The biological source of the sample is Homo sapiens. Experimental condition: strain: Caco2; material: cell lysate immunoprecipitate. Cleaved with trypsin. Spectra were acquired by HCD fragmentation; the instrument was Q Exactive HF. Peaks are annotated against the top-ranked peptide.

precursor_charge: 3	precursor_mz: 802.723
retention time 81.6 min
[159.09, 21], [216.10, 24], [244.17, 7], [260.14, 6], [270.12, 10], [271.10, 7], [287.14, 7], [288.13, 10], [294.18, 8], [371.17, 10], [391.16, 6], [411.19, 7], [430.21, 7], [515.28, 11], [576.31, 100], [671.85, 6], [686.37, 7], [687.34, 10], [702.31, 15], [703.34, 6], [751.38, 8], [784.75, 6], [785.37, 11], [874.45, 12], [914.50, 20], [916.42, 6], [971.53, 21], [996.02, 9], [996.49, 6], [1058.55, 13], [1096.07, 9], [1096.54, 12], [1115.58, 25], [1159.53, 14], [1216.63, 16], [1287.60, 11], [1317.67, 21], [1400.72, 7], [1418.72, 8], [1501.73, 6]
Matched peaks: b2 = 216.10; y6 = 702.31; y10 = 1159.53; y15^2 = 874.45; y11 = 1287.60; y13^2 = 751.38; y12 = 1400.72; b3 = 287.14; y3 = 411.19; y8 = 916.42; y13 = 1501.73; int(NEF) = 391.16
Best match: TNAENEFVTIKKDVDGAYM(diox)TK
Match confidence: highly likely, 85%
Could also be: none
Modifications: dioxidation on M19
Chemical formula: C103H164N26O38S
Calculated monoisotopic mass: 2405.1421 Da
Bond coverage: 10 of 20
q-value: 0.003
Protein match: Keratin, type II cytoskeletal 1 (KRT1, P04264)
Organism: Homo sapiens
Measured neutral mass: 2405.147 Da
Stretches of unproven order: T1-N2, E4-E6, F7-V8, K12-D13, V14-D15, G16-Y18, M19-K21